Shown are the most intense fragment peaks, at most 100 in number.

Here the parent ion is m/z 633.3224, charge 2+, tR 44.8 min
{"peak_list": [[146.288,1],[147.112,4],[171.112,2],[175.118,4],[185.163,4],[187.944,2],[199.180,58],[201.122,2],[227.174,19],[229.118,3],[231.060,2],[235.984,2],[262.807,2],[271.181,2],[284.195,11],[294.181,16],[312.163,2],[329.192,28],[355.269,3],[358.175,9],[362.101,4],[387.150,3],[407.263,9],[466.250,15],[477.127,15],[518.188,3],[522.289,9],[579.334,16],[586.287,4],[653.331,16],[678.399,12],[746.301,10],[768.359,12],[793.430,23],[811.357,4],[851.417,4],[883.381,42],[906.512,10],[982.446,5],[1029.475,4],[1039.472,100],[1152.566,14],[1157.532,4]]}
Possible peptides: {"LLGVDDMDIFK": 0.45, "ILGVDDMDIFK": 0.45}
Peak assignments, assuming the first: {"147.112": "y1", "171.112": "LG internal", "199.180": "a2", "201.122": "DI-28 internal", "227.174": "b2", "229.118": "DI internal", "231.060": "DD internal", "284.195": "b3", "294.181": "y2", "362.101": "DDM internal", "387.150": "GVDD internal", "407.263": "y3", "477.127": "DDMD internal", "522.289": "y4", "653.331": "y5", "768.359": "y6", "883.381": "y7", "982.446": "y8", "1039.472": "y9", "1152.566": "y10"}

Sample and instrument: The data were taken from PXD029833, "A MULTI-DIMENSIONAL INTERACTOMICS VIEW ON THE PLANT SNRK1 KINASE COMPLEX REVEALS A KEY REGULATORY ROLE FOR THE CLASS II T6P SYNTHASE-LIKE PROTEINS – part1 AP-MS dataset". The biological source of the sample is Arabidopsis thaliana. The digestion used trypsin.